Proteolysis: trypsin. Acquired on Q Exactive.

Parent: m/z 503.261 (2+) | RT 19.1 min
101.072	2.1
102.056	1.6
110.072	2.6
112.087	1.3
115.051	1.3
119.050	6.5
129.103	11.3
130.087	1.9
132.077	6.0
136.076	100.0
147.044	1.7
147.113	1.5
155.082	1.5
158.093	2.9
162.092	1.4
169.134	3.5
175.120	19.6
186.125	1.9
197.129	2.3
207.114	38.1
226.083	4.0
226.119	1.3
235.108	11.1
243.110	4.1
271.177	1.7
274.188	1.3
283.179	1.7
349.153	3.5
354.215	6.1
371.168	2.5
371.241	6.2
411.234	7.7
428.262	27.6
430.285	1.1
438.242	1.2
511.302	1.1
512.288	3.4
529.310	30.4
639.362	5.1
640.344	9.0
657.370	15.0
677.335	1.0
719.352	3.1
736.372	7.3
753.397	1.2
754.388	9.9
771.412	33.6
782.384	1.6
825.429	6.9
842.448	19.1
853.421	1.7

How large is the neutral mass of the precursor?
Multiplying (m/z − 1.00728) by 2 gives a neutral mass of 1004.507 Da.

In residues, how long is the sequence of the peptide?
It contains 9 residues.

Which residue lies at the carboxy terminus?
It is arginine (R).

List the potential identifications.
YANQTGPVR
Certainty: 99%

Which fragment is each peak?
  101.072 Q immonium
  112.087 R-NH3 immonium
  136.076 Y immonium
  155.082 internal-GP
  158.093 y1-NH3
  169.134 internal-PV-CO
  175.120 y1
  197.129 internal-PV
  207.114 a2
  235.108 b2
  243.110 internal-NQ
  274.188 y2
  349.153 b3
  354.215 y3-NH3
  371.241 y3
  411.234 y4-NH3
  428.262 y4
  511.302 y5-H2O
  512.288 y5-NH3
  529.310 y5
  639.362 y6-H2O
  640.344 y6-NH3
  657.370 y6
  753.397 y7-H2O
  754.388 y7-NH3
  771.412 y7
  825.429 y8-NH3
  842.448 y8